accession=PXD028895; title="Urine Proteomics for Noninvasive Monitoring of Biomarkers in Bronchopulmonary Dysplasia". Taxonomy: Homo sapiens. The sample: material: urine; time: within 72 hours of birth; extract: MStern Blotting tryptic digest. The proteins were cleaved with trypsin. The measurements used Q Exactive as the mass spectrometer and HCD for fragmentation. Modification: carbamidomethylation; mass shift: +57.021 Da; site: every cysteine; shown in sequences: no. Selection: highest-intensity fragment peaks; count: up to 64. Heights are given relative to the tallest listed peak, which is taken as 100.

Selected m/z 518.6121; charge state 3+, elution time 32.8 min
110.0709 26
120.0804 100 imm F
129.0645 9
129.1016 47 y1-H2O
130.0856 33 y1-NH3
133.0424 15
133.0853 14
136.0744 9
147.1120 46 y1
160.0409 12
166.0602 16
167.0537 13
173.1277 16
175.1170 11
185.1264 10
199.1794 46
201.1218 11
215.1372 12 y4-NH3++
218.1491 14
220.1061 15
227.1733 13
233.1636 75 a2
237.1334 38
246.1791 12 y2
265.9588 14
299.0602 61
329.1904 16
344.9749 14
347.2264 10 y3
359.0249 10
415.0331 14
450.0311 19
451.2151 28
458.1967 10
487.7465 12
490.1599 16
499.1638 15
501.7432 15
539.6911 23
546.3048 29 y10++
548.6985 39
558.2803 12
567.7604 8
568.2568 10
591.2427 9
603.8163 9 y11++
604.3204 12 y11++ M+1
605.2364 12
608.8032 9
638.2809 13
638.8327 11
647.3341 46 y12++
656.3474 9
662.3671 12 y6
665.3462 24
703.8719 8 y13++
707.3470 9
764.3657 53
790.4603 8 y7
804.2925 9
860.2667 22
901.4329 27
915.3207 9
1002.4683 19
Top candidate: FISN[+0.9840]GPFKDTVTVK (0.99)
Modifications: deamidation on N4 | Molecular formula: C72H112N16O22 | Precursor error: +0.5 ppm | Intensity explained: 35% | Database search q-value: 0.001 | Protein match: Cadherin-11 (CDH11, P55287) | Protein positions: 358-371 | Order not shown by the fragments: G5-F7, D9-V11